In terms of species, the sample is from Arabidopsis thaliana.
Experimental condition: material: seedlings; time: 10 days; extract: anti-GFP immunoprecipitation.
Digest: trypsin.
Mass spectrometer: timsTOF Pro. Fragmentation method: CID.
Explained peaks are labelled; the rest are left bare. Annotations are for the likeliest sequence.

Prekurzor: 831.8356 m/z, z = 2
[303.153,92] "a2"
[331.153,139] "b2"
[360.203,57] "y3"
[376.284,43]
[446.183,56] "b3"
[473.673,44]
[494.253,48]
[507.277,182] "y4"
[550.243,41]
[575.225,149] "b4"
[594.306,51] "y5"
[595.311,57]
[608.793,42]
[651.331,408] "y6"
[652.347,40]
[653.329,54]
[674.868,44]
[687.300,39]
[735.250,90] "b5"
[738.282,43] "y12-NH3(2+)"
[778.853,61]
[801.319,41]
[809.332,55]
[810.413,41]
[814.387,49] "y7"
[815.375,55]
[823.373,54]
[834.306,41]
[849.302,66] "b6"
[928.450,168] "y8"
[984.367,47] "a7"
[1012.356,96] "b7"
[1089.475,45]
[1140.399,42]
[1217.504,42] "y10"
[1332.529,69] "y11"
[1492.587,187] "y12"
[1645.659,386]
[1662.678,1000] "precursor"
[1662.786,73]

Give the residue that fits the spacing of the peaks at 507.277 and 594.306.
The observed gap, 87.029, agrees with the residue mass of serine (S), 87.032.

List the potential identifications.
[Carbamidomethyl]-IC[Carbamidomethyl]DEC[Carbamidomethyl]NYGSFQGR - 90%

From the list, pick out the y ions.
y3, y4, y5, y6, y7, y8, y10, y11 and y12.